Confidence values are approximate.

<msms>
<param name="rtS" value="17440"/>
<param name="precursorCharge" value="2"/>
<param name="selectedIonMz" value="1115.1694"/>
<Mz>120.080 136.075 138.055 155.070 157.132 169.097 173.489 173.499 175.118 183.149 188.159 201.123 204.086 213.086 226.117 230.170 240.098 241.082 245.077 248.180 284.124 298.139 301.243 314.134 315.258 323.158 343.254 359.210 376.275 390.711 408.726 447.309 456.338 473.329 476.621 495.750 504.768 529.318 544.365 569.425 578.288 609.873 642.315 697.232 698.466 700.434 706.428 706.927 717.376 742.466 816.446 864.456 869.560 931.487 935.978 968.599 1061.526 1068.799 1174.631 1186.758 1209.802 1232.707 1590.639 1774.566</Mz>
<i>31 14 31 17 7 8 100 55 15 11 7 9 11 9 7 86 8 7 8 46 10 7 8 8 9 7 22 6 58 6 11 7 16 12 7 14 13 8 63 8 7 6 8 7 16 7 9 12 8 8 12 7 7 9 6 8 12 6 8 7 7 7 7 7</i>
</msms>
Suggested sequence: (tmt)-LLLEAQAATGFLLDPAK(tmt), probability 99%
Mods: a TMT 6/10/11-plex tag on the N-terminus and a TMT 6/10/11-plex tag on K17 | Share of listed intensity explained: 34% | Bonds covered: 8 of 16 | Observed mass: 2228.324 Da | Order not shown by the fragments: A5-A7, A8-D14
Annotated peaks: 120.080: imm(F), 230.170: whole tag, 284.124: internal-DPA, 315.258: a1, 343.254: b1, 376.275: y1, 447.309: y2, 456.338: b2, 544.365: y3, 569.425: b3, 698.466: b4, 968.599: b7

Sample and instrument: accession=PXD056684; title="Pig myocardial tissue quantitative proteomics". The sample under study is from Sus scrofa domesticus. Proteolysis was carried out with trypsin. The mass spectrometer used was Orbitrap Fusion, with HCD as the fragmentation method.